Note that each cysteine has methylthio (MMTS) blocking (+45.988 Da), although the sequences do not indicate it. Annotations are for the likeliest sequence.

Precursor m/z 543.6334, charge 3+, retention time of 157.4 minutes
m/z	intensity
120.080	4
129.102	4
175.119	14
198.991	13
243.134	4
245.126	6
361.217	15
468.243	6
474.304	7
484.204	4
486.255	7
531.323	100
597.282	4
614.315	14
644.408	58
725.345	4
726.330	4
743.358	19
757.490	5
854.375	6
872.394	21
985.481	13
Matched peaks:
175.12 y1
361.22 y3
474.30 y4
531.32 y5
644.41 y6
757.49 y7
486.26 b4
614.32 b5
743.36 b6
872.39 b7
985.48 b8
245.13 y2-NH3
468.24 b4-H2O
597.28 b5-NH3
725.35 b6-H2O
726.33 b6-NH3
243.13 internal EI
Likeliest peptide: (+42.01)-SDKIQEEILGLVSR, probability 99%
Formula: C70H121N19O25
Mass error: +0.2 ppm
Measured neutral mass: 1627.878 Da

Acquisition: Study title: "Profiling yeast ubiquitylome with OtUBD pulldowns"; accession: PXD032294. The sample is from Saccharomyces cerevisiae. The sample: material: whole cell lysate, affinity pulldown eluate; medium: YPD; time: mid-exponential phase. Digest: trypsin. Data acquired on Q Exactive.